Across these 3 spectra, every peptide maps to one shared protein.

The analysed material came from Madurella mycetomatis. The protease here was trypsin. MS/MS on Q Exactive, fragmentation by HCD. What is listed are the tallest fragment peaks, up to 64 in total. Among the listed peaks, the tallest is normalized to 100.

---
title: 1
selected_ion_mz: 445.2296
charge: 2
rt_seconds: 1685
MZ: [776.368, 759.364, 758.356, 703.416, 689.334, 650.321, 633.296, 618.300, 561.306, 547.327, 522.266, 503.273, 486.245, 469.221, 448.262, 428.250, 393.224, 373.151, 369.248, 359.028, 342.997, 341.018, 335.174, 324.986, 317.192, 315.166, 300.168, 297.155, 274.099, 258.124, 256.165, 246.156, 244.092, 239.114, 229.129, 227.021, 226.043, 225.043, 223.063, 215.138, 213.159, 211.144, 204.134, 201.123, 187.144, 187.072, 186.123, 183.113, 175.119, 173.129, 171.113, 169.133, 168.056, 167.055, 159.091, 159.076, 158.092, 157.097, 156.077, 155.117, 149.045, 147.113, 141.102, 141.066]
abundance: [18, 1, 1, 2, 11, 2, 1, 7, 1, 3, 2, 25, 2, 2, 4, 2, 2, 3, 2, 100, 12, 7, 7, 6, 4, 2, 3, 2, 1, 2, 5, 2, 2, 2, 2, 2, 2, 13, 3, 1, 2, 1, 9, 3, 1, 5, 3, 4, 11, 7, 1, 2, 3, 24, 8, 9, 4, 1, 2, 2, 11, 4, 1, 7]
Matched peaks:
- y(4), 503.27
- y(7), 776.37
- y(1), 175.12
- y(6), 689.33
- Imm-W, 159.09
- a(2), 173.13
- y(5), 618.30
- b(2)-H2O, 183.11
- y(3), 317.19
- y(1)-NH3, 158.09
- b(2), 201.12
- ADW internal, 373.15
- y(3)-NH3, 300.17
- y(2)-NH3, 229.13
- y(2), 246.16
- y(4)-NH3, 486.25
- y(7)-H2O, 758.36
Call: LSADWAAR 99%

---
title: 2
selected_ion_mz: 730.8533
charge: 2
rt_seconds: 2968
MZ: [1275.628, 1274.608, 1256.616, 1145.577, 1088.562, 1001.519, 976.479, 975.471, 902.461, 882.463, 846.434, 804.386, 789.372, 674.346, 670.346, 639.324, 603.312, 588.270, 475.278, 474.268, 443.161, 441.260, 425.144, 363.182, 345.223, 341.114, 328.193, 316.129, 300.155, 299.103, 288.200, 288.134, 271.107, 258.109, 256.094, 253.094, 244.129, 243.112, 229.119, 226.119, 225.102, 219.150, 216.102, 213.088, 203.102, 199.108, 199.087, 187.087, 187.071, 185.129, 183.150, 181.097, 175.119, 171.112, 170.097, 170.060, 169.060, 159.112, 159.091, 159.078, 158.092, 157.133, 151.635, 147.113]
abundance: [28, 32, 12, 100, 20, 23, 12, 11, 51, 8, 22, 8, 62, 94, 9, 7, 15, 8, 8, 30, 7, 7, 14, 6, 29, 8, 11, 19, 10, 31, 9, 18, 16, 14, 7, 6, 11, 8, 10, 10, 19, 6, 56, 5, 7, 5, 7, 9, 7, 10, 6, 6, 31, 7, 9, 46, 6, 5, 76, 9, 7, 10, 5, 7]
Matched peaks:
- y(11), 1145.58
- y(6), 674.35
- Imm-W, 159.09
- y(7), 789.37
- y(8), 902.46
- y(12), 1274.61
- y(1), 175.12
- y(4), 474.27
- y(3), 345.22
- y(9), 1001.52
- y(10), 1088.56
- b(2), 316.13
- a(2), 288.13
- y(5), 603.31
- y(12)-H2O, 1256.62
- GSV internal, 244.13
- y(3)-NH3, 328.19
- GSV-H2O internal, 226.12
- LD internal, 229.12
- LDA internal, 300.16
- y(2), 288.20
- EG-CO internal, 159.08
- GI internal, 171.11
- EG internal, 187.07
- y(1)-NH3, 158.09
- EG-H2O internal, 169.06
Call: WEGSVLDAEEGIR 99%

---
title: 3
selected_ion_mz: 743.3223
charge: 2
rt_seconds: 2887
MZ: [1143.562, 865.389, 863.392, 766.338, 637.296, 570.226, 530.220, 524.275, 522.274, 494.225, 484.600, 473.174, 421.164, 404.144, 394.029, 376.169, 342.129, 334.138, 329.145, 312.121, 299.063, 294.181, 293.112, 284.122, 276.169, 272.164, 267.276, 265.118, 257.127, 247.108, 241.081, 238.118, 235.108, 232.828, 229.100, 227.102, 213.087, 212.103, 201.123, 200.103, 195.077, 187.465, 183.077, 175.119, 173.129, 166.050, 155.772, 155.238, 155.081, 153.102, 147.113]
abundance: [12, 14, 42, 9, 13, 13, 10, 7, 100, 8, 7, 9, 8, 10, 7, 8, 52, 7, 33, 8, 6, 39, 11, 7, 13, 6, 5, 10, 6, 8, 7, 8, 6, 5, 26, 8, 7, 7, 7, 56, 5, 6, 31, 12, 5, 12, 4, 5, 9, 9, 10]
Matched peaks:
- y(4), 522.27
- b(2), 200.10
- PED internal, 342.13
- y(7), 863.39
- y(2), 294.18
- b(3), 329.15
- b(2)-NH3, 183.08
- MP internal, 229.10
- PEDPM internal, 570.23
- y(5), 637.30
- y(2)-H2O, 276.17
- EY internal, 293.11
- EY-CO internal, 265.12
- y(1), 147.11
- y(6), 766.34
- b(3)-NH3, 312.12
- PMF internal, 376.17
- PE internal, 227.10
- DP internal, 213.09
Call: AQEYMPEDPMFK 99%

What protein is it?
Citrate synthase (MMYC01_206913, A0A175VXP6).

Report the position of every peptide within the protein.
WEGSVLDAEEGIR (88-100), LSADWAAR (145-152), AQEYMPEDPMFK (372-383).

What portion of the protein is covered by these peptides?
Coverage by residue: 33 of 472 (7%).